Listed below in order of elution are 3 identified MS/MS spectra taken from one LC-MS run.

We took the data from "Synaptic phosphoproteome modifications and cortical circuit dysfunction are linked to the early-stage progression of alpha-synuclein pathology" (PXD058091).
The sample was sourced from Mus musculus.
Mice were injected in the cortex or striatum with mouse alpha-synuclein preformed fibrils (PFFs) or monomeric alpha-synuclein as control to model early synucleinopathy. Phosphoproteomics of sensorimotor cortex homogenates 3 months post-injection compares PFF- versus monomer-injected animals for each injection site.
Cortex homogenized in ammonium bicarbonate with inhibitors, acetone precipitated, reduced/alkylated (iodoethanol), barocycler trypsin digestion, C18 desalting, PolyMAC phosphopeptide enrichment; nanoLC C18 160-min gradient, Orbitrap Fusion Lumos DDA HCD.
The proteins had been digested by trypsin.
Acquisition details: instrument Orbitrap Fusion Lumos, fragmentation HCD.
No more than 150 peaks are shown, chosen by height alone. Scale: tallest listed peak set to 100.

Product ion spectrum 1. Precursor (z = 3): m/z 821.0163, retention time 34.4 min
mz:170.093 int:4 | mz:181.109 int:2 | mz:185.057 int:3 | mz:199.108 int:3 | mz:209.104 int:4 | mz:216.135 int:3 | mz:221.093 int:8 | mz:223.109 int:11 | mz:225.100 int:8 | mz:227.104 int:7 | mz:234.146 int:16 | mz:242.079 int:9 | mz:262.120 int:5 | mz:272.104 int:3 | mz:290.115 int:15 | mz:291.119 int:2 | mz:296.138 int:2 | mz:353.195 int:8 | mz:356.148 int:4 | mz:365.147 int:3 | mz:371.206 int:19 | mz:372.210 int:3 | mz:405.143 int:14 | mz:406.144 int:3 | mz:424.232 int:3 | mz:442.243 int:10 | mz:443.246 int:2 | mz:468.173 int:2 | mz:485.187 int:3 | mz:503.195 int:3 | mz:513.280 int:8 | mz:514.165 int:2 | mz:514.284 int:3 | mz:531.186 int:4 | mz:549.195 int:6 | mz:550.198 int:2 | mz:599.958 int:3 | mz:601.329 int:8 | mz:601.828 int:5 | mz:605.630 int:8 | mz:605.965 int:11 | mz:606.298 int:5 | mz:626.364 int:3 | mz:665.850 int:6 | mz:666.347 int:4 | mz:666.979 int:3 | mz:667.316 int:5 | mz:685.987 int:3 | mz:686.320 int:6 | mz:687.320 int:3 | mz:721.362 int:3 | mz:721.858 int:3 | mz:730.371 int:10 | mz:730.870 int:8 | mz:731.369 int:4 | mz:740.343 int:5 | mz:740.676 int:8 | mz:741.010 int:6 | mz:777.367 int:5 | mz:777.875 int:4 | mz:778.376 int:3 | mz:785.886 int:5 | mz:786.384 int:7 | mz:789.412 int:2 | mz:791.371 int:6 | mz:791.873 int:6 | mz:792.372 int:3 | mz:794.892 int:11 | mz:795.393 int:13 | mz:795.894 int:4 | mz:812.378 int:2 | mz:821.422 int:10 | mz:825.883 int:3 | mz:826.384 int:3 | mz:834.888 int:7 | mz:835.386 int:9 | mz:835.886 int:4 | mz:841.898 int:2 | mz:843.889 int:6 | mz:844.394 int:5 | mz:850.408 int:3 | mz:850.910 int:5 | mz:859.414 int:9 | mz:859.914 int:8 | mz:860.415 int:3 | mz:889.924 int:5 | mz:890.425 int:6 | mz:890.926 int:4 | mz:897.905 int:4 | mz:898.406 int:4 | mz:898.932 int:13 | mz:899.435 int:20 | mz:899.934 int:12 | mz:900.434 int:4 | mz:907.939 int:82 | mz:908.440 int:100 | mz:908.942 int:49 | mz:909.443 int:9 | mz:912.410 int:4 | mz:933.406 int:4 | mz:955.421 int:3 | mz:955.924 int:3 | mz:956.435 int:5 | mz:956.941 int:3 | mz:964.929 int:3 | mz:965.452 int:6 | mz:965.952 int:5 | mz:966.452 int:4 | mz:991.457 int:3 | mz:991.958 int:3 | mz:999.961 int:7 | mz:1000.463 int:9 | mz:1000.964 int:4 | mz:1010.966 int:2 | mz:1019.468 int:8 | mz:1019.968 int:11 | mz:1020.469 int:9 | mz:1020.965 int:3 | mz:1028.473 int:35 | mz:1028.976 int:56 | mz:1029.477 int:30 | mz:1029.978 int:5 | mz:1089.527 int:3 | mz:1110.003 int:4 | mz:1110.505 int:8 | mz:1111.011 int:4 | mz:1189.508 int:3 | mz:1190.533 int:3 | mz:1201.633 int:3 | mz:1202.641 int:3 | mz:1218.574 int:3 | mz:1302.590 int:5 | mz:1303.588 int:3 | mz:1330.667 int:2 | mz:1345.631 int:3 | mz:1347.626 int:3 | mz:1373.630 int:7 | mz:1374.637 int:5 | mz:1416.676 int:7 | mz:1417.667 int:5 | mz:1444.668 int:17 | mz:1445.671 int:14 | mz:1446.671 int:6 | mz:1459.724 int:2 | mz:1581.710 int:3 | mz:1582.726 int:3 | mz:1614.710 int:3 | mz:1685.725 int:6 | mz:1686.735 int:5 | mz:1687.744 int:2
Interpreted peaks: y2+ at 234.146; y3+ at 371.206; y4+ at 442.243; y5+ at 513.280; y6+ at 626.364; y10++ at 601.329; y11++ at 665.850; y12+ at 1459.724; y12++ at 730.371; y13++ at 794.892; y14++ at 859.414; y15++ at 907.939; y16++ at 965.452; b4+ at 365.147; y2-H2O+ at 216.135; y3-H2O+ at 353.195; y4-H2O+ at 424.232; y12-H2O++ at 721.362; y13-H2O++ at 785.886; y13-NH3++ at 786.384; y14-H2O++ at 850.408; y14-NH3++ at 850.910; y15-H2O++ at 898.932; y15-NH3++ at 899.435; y17-H3PO4++ at 999.961; y18-H3PO4++ at 1028.473; y19-H3PO4++ at 1110.003; b3-H2O+ at 290.115; b6-H3PO4+ at 549.195; int(AH-CO) at 181.109; int(PE-CO) at 199.108; int(AH) at 209.104; int(YG) at 221.093; int(HS) at 225.100; int(PE) at 227.104; int(AHS) at 296.138; int(PEE) at 356.148; int(PEEE) at 485.187; b3-H2O+ M+1 at 291.119; y3+ M+1 at 372.210; y4+ M+1 at 443.246; y5+ M+1 at 514.284; b6-H3PO4+ M+1 at 550.198; y10++ M+1 at 601.828; y11++ M+1 at 666.347; y12-H2O++ M+1 at 721.858; y12++ M+1 at 730.870; y12++ M+2 at 731.369; y13++ M+1 at 795.393; y13++ M+2 at 795.894; y14++ M+1 at 859.914; y14++ M+2 at 860.415; y15-NH3++ M+1 at 899.934; y15-NH3++ M+2 at 900.434; y15++ M+1 at 908.440; y15++ M+2 at 908.942; y15++ M+3 at 909.443; y16++ M+1 at 965.952; y16++ M+2 at 966.452; y17-H3PO4++ M+1 at 1000.463; y17-H3PO4++ M+2 at 1000.964; y18-H3PO4++ M+1 at 1028.976; y18-H3PO4++ M+2 at 1029.477; y18-H3PO4++ M+3 at 1029.978; y19-H3PO4++ M+1 at 1110.505; y19-H3PO4++ M+2 at 1111.011
Proposed peptide: GSYGS[Phospho]DPEEEEYRQQLAAHSK [0.99]
PTMs: phosphorylation on S5; Precursor mass error: +1.6 ppm; Intensity explained: 64%; From protein: Tight junction protein 2 (Tjp2, Q9Z0U1); Position in protein: 1132-1152

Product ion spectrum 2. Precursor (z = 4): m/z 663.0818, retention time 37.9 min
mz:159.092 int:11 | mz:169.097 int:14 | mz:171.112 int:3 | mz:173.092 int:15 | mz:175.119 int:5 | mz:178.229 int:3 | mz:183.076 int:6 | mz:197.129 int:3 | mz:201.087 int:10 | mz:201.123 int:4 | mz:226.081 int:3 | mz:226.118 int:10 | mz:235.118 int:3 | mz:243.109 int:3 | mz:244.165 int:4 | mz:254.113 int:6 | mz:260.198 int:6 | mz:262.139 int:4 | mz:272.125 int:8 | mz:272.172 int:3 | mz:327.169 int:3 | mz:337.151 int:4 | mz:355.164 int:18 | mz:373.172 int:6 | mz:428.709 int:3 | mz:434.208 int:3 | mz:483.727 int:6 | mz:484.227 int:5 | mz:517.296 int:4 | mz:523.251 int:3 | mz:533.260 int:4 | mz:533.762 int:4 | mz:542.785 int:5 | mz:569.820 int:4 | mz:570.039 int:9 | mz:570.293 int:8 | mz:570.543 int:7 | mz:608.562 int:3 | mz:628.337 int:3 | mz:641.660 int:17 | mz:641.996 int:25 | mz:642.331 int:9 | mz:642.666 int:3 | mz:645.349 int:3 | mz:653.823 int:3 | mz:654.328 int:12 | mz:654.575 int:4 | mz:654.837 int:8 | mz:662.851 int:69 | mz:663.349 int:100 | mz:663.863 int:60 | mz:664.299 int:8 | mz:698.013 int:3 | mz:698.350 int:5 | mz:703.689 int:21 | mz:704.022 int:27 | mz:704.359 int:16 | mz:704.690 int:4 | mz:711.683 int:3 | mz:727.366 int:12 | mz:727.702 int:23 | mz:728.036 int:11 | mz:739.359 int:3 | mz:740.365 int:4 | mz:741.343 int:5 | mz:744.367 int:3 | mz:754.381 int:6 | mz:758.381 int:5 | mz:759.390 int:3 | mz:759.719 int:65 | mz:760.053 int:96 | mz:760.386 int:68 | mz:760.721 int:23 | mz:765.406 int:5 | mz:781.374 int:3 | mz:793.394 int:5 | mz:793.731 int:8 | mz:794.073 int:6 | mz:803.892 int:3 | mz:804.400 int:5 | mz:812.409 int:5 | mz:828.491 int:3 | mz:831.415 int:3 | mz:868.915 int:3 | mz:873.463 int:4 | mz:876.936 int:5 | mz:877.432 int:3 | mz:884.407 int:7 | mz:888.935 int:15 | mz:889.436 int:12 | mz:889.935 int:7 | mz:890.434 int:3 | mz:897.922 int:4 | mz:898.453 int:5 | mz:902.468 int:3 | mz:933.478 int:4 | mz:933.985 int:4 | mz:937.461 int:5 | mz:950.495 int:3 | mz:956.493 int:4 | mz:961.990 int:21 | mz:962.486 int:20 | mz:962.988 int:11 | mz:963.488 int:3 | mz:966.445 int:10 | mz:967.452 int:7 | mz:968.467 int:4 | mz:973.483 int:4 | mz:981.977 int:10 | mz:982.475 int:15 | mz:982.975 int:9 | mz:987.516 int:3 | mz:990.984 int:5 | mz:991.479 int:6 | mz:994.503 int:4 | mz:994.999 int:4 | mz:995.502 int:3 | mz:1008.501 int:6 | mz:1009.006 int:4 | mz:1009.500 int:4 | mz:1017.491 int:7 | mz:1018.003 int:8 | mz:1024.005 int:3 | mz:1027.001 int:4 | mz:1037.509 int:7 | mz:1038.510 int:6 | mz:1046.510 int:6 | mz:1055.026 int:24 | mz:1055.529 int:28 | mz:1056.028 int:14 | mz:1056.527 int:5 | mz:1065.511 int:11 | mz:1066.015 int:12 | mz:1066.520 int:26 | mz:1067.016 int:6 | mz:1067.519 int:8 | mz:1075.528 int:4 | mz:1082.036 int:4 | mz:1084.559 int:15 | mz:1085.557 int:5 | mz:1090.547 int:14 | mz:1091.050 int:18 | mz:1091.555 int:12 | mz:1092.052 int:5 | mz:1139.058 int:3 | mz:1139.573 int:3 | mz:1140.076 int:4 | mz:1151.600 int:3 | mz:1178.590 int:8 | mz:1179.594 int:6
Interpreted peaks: y2+ at 262.139; y16++ at 812.409; y17++ at 876.936; y18++ at 933.478; y19++ at 961.990; y19+++ at 641.660; y20++ at 1055.026; y20+++ at 703.689; y21++ at 1090.547; y21+++ at 727.366; y22++ at 1139.058; y22+++ at 759.719; y23+++ at 793.394; b2+ at 201.087; b3+ at 272.125; b4+ at 373.172; b16++ at 803.892; y8-H2O+ at 740.365; y8-NH3+ at 741.343; y20-NH3++ at 1046.510; y21-NH3++ at 1082.036; b2-H2O+ at 183.076; b3-H2O+ at 254.113; b4-H2O+ at 355.164; b6-H2O+ at 523.251; b18-H2O++ at 937.461; a2+ at 173.092; int(PA) at 169.097; int(GL) at 171.112; int(PGA) at 226.118; int(PAWGLE) at 654.328; imm. W at 159.092; y19+++ M+1 at 641.996; y19+++ M+2 at 642.331; y19+++ M+3 at 642.666; y20+++ M+1 at 704.022; y20+++ M+2 at 704.359; y20+++ M+3 at 704.690; y21+++ M+1 at 727.702; y21+++ M+2 at 728.036; y22+++ M+1 at 760.053; y22+++ M+2 at 760.386; y22+++ M+3 at 760.721; y23+++ M+1 at 793.731; b16++ M+1 at 804.400; y17++ M+1 at 877.432; y18++ M+1 at 933.985; y19++ M+1 at 962.486; y19++ M+2 at 962.988; y19++ M+3 at 963.488; y20++ M+1 at 1055.529; y20++ M+2 at 1056.028; y20++ M+3 at 1056.527; y21++ M+1 at 1091.050; y21++ M+2 at 1091.555; y21++ M+3 at 1092.052
Proposed peptide: EAATPAWGLEQRPGAAERPEAGAADK [0.90]
PTMs: none; Precursor mass error: +1.4 ppm; Intensity explained: 52%

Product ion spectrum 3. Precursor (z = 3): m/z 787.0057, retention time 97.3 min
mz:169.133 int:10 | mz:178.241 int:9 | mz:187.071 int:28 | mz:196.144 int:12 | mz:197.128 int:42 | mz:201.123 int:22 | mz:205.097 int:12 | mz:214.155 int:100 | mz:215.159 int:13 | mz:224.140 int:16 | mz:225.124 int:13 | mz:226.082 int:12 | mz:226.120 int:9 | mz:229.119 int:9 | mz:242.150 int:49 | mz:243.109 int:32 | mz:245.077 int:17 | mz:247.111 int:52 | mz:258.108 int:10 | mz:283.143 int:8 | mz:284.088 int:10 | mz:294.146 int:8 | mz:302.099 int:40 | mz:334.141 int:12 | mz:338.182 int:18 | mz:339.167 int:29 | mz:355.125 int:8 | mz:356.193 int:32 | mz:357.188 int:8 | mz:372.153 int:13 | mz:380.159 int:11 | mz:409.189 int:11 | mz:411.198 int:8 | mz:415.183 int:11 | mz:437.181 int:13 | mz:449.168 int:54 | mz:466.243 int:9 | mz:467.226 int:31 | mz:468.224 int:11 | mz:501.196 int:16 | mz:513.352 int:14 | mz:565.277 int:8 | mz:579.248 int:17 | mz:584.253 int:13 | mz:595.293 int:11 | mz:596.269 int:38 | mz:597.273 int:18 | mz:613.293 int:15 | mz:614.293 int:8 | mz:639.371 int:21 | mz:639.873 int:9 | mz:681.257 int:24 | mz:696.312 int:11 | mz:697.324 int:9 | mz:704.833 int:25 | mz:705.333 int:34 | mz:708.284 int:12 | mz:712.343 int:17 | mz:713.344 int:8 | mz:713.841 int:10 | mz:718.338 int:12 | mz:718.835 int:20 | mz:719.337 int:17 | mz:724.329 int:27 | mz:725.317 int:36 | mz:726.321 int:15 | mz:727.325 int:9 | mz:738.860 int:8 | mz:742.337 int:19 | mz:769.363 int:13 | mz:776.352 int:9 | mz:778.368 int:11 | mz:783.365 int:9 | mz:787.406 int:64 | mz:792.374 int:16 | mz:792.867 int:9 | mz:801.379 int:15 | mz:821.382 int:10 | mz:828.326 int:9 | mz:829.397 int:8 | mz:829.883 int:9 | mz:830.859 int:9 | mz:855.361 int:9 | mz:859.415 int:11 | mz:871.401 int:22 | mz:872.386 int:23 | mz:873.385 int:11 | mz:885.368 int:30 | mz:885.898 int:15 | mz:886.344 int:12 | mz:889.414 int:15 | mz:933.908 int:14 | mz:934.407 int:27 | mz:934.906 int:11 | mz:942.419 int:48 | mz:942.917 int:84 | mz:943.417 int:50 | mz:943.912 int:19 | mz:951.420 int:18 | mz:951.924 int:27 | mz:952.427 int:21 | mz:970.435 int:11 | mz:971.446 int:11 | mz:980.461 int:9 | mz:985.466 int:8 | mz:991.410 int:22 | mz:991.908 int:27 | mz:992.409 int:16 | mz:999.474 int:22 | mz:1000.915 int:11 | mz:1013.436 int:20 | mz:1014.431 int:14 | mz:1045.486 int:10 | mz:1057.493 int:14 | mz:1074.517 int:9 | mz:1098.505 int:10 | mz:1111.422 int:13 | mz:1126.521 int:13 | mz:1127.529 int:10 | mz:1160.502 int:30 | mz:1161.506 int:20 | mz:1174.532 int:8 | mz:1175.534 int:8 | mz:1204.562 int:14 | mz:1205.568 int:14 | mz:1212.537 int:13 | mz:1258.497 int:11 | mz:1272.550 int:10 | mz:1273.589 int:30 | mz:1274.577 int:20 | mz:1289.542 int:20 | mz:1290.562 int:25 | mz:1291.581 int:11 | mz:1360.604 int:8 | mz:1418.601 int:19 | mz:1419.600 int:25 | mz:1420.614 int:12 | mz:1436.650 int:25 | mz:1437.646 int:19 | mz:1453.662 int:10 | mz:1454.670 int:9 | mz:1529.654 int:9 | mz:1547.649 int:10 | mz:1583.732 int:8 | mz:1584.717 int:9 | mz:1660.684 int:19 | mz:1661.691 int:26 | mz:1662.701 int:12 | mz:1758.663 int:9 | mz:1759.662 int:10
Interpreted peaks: y2+ at 247.111; b2+ at 242.150; b3+ at 356.193; b5+ at 613.293; b6+ at 742.337; b7+ at 889.414; b9+ at 1074.517; b2-H2O+ at 224.140; b2-NH3+ at 225.124; b3-H2O+ at 338.182; b3-NH3+ at 339.167; b4-H2O+ at 466.243; b4-NH3+ at 467.226; b5-NH3+ at 596.269; b6-H2O+ at 724.329; b6-NH3+ at 725.317; b7-H2O+ at 871.401; b7-NH3+ at 872.386; b9-NH3+ at 1057.493; b10-NH3+ at 1204.562; b12-H3PO4+ at 1453.662; b16-H3PO4++ at 951.420; b16-H2O++ at 991.410; a2+ at 214.155; int(GED-H2O) at 284.088; int(GED) at 302.099; int(FGE) at 334.141; int(NQE) at 372.153; int(GEDL) at 415.183; int(FGED) at 449.168; int(NQEE) at 501.196; a2+ M+1 at 215.159; b5-NH3+ M+1 at 597.273; b5+ M+1 at 614.293; b6-NH3+ M+1 at 726.321; b6-NH3+ M+2 at 727.325; b7-NH3+ M+1 at 873.385; b16-H3PO4++ M+1 at 951.924; b16-H3PO4++ M+2 at 952.427; b16-H2O++ M+1 at 991.908; b16-H2O++ M+2 at 992.409; b10-NH3+ M+1 at 1205.568; b12-H3PO4+ M+1 at 1454.670
Proposed peptide: QINQEEFKGFS[Phospho]YFGEDLMP [0.99]
PTMs: phosphorylation on S11; Precursor mass error: +1.6 ppm; Intensity explained: 36%; From protein: Protein kinase C epsilon type (Prkce, P16054); Position in protein: 719-737